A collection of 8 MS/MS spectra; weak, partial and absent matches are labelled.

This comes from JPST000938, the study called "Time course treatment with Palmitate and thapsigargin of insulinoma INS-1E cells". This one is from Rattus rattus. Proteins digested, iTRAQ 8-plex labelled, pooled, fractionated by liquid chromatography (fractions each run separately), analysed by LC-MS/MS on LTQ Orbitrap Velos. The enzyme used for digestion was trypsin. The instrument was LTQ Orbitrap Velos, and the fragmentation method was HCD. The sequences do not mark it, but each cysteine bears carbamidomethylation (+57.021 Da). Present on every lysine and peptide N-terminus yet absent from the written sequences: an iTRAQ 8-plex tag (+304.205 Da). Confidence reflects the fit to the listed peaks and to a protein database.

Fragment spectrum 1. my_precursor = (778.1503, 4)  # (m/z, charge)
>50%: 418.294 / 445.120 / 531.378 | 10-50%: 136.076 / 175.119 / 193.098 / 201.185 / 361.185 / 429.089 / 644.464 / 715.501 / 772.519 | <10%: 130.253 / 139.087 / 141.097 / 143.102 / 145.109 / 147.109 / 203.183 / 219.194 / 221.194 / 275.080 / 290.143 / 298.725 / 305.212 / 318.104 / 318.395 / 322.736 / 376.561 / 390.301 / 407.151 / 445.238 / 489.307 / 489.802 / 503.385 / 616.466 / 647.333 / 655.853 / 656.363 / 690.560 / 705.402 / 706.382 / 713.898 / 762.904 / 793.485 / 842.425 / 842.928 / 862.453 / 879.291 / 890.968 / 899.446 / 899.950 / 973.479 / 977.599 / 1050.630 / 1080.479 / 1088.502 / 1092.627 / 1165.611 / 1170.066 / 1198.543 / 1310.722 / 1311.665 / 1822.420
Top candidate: LLLAGYDDFNCNVW(+31.99)DALKADR
Posterior probability: 90%
Elemental formula: C124[13C]14H213N35[15N]2O42S
Explained intensity: 59%
Matched peaks:
136.08: imm. Y
175.12: y1
275.08: int. NC
290.14: y2
305.21: intact tag
361.19: y3
390.30: a1
407.15: int. AGYD
418.29: b1
489.31: y6^2
489.80: y6^2 isotope
503.39: a2
531.38: b2
616.47: a3
644.46: b3
647.33: y8-NH3^2
655.85: y8^2
656.36: y8^2 isotope
705.40: y9^2
715.50: b4
772.52: b5
793.49: y4
842.43: y11^2
842.93: y11^2 isotope
899.45: y12^2
977.60: y6
1050.63: b7
1092.63: y7
1165.61: b8
1310.72: y8

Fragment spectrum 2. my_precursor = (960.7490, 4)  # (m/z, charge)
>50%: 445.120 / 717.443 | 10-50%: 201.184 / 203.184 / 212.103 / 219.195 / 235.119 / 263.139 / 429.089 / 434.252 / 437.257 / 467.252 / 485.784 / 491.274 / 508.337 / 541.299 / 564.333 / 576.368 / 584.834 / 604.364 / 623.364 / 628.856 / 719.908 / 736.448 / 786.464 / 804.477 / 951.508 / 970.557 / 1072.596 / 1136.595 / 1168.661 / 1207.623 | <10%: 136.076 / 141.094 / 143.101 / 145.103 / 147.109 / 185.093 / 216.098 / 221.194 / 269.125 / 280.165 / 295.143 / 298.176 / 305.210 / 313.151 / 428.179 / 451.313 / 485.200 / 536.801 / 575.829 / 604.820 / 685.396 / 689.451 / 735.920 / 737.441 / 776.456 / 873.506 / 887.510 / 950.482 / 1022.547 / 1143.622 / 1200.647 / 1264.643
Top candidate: EGLLSM(+15.99)ANAGPNTN(+0.98)GSQFFITTVPTPHLDGK
Posterior probability: 55%
Runners-up: EGLLSM(+15.99)ANAGPNTNGSQFFITTVPTPHLDGK with an M+1 precursor, 20%; EGLLSM(+15.99)ANAGPN(+0.98)TNGSQFFITTVPTPHLDGK, 10%
A deamidated peptide is hard to tell from a heavier isotope of the unmodified one.
Matched peaks (first sequence):
212.10: int. PN
216.10: int. NT
235.12: int. PH
269.13: int. GPN
280.17: int. TVP-H2O
295.14: int. FF
298.18: int. TVP
305.21: intact tag
313.15: int. PNT
428.18: int. PNTN(+0.98)
434.25: b1
437.26: y5^2
451.31: y1
485.20: int. PNTN(+0.98)G
485.78: y6^2
491.27: b2
508.34: y2
575.83: y8-H2O^2
576.37: a3
584.83: y8^2
604.36: b3
623.36: y3
689.45: a4
717.44: b4
736.45: y4
737.44: y4 isotope
786.46: b5-H2O
804.48: b5
873.51: y5
887.51: b6-CH4SO
951.51: b6
970.56: y6
1022.55: b7
1072.60: b8-CH4SO
1136.60: b8
1143.62: b9-CH4SO
1168.66: y8
1200.65: b10-CH4SO
1207.62: b9
1264.64: b10

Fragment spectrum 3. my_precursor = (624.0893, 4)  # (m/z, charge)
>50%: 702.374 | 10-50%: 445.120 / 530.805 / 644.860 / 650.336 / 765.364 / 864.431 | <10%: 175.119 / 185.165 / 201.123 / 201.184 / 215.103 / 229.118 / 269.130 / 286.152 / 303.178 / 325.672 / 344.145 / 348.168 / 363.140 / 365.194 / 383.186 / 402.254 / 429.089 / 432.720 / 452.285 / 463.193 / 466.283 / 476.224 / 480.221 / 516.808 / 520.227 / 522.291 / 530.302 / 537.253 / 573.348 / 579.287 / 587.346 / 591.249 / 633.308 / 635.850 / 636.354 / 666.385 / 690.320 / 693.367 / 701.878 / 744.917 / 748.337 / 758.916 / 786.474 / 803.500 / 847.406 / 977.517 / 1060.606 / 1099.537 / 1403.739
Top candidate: TRLQQELDDLLVDLD(-18.01)HQR
Posterior probability: 90%
Elemental formula: C100[13C]7H177N32[15N]O35
Explained intensity: 82%
Matched peaks:
175.12: y1
201.12: int. LD-CO
215.10: int. VD
229.12: int. LD
269.13: y4^2
286.15: y2-NH3
303.18: y2
325.67: y5^2
344.15: int. LDD
348.17: int. LD(-18.01)H
363.14: int. D(-18.01)HQ
383.19: y6^2
402.25: b4^2
432.72: y7^2
463.19: int. DLD(-18.01)H
466.28: b5^2
476.22: int. LD(-18.01)HQ
520.23: y4-NH3
522.29: b6-NH3^2
530.81: b6^2
537.25: y4
587.35: b7^2
633.31: y5-NH3
635.85: b8-H2O^2
636.35: b8-NH3^2
644.86: b8^2
650.34: y5
693.37: b9-H2O^2
702.37: b9^2
748.34: y6-NH3
758.92: b10^2
765.36: y6
786.47: b4-NH3
803.50: b4
847.41: y7-NH3
864.43: y7
977.52: y8
1060.61: b6
1403.74: b9

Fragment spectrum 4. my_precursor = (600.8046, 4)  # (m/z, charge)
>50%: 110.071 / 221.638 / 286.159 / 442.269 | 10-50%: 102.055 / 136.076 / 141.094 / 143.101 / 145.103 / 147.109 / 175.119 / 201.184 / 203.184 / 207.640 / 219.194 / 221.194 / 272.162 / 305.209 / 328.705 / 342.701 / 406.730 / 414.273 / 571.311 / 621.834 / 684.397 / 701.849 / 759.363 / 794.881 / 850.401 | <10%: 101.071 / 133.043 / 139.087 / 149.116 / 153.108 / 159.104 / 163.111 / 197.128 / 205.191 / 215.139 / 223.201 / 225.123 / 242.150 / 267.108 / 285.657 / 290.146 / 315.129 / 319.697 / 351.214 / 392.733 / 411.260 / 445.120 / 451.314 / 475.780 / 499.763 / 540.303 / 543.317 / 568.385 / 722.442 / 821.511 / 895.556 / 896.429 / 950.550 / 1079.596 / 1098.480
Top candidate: HELQAN(+0.98)CYEEVKDR
Posterior probability: 99%
Elemental formula: C88[13C]14H162N28[15N]2O34S
Explained intensity: 68%
Matched peaks:
101.07: imm. Q
102.06: imm. E
110.07: imm. H
133.04: imm. C(cam)
136.08: imm. Y
175.12: y1
221.64: b1^2
242.15: int. LQ
286.16: b2^2
290.15: y2
305.21: intact tag
315.13: int. QAN(+0.98)
342.70: b3^2
406.73: b4^2
411.26: y4^2
414.27: a1
442.27: b1
475.78: y5^2
499.76: b6^2
540.30: y6^2
543.32: a2
571.31: b2
621.83: y7^2
684.40: b3
701.85: y8^2
722.44: y3
759.36: y9^2
794.88: y10^2
821.51: y4
850.40: y11-NH3^2
950.55: y5
1079.60: y6

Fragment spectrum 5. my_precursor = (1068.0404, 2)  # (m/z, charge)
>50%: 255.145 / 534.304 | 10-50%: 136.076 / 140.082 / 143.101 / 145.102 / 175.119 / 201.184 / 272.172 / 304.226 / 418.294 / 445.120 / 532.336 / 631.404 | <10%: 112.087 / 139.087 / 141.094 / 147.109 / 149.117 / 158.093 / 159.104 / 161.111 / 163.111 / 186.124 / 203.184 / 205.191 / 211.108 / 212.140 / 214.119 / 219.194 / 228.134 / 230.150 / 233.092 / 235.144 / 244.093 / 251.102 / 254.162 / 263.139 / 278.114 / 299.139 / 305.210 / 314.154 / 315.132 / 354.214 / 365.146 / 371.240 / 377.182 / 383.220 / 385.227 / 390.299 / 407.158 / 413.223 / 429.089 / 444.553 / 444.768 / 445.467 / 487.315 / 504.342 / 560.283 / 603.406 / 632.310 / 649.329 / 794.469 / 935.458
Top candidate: INVYYNEATGGN(+0.98)YVPR
Posterior probability: 99%
Elemental formula: C89[13C]7H143N24[15N]O30
Explained intensity: 68%
Matched peaks:
112.09: imm. R-NH3
136.08: imm. Y
158.09: y1-NH3
175.12: y1
186.12: int. NV-CO
214.12: int. NV
235.14: int. VY-CO
244.09: int. NE
254.16: y2-H2O
255.15: y2-NH3
263.14: int. VY
272.17: y2
278.11: int. YN
305.21: intact tag
315.13: int. NEA
354.21: y3-NH3
371.24: y3
377.18: int. NVY
390.30: a1
407.16: int. YNE
418.29: b1
504.34: a2
532.34: b2
534.30: y4
603.41: a3
631.40: b3
632.31: y5-NH3
649.33: y5
794.47: b4
935.46: y9

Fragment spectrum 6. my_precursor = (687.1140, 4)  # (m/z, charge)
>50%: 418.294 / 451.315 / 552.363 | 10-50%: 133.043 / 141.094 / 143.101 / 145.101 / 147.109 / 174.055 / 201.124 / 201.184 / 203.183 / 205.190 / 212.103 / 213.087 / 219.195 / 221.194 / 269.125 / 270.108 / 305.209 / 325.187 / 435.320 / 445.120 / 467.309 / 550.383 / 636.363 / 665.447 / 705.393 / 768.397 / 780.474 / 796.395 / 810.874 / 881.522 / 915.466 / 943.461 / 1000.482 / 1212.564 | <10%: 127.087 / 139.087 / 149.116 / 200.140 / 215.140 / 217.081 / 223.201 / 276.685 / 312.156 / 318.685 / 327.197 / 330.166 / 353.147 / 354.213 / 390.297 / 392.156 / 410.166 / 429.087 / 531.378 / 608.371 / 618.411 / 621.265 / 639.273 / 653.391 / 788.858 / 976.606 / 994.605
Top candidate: IW(+31.99)CFGPDGTGPNILTDITK
Posterior probability: 90%
Elemental formula: C109[13C]14H193N29[15N]2O37S
Explained intensity: 62%
Matched peaks:
133.04: imm. C(cam)
212.10: int. PN
213.09: int. PD
215.14: int. LT
217.08: int. TD
269.13: int. GPN
270.11: int. GPD
276.69: y2^2
305.21: intact tag
312.16: int. LTD-H2O
325.19: int. PNI
330.17: int. LTD
390.30: a1
418.29: b1
451.32: y1
552.36: y2
608.37: a2
636.36: b2
665.45: y3
768.40: a3
780.47: y4
796.40: b3
881.52: y5
915.47: a4
943.46: b4
994.61: y6
1000.48: b5
1212.56: b7

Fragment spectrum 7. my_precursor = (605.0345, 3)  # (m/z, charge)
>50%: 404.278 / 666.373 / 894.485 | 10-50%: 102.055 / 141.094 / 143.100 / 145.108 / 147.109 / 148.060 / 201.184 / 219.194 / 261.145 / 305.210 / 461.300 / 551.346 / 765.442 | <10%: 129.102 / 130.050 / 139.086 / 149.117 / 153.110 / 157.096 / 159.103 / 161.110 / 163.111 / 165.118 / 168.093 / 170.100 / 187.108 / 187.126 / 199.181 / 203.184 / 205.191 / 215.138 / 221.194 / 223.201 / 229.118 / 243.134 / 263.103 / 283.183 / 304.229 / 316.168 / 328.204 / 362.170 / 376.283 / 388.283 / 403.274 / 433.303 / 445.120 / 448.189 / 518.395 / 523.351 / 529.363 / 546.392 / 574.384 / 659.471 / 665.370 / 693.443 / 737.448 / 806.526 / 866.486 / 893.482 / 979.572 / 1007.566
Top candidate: VFDVELLKLE
Posterior probability: 99%
Elemental formula: C71[13C]14H141N17[15N]2O23
Explained intensity: 64%
Matched peaks:
102.06: imm. E
130.05: y1-H2O
148.06: y1
229.12: int. VE
243.13: y2-H2O
261.15: y2
263.10: int. FD
305.21: intact tag
362.17: int. FDV
376.28: a1
404.28: b1
518.40: int. LK-CO
523.35: a2
546.39: int. LK
551.35: b2
659.47: int. LLK
666.37: b3
693.44: y3
737.45: a4
765.44: b4
806.53: y4
866.49: a5
894.49: b5
979.57: a6
1007.57: b6

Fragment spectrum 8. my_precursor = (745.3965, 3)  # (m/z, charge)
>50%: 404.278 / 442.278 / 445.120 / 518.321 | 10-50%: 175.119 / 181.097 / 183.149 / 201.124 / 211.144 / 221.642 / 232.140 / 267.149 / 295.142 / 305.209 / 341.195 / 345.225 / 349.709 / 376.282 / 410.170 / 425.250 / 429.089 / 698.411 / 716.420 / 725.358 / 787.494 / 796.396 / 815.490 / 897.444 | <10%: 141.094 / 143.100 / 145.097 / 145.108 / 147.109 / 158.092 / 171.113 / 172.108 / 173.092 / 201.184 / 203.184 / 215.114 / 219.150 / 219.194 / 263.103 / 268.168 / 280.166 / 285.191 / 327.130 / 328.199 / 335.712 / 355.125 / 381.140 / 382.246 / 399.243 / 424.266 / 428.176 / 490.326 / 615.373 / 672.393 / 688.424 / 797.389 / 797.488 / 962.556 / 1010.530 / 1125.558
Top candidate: VNPTVFFDITAD(-18.01)GEPLGR
Posterior probability: 55%
Runners-up: VNPTVFFDITADGE(-18.01)PLGR, 30%
The peaks do not settle the modification site.
Matched peaks (first sequence):
145.10: int. TA-CO
158.09: y1-NH3
171.11: int. LG
173.09: int. TA
175.12: y1
183.15: int. PL-CO
201.12: int. TV
211.14: int. PL
215.11: y2-NH3
221.64: y4^2
232.14: y2
263.10: int. FD
267.15: int. FF-CO
268.17: int. PLG
295.14: int. FF
305.21: intact tag
327.13: int. TAD(-18.01)G
328.20: y3-NH3
345.23: y3
355.13: int. AD(-18.01)GE
376.28: a1
381.14: int. D(-18.01)GEP
404.28: b1
410.17: int. FFD
424.27: y4-H2O
425.25: y4-NH3
442.28: y4
490.33: a2
518.32: b2
615.37: b3
688.42: a4
698.41: b4-H2O
716.42: b4
725.36: y7
787.49: a5
796.40: y8
797.39: y8 isotope
797.49: b5-H2O
815.49: b5
897.44: y9
962.56: b6
1010.53: y10
1125.56: y11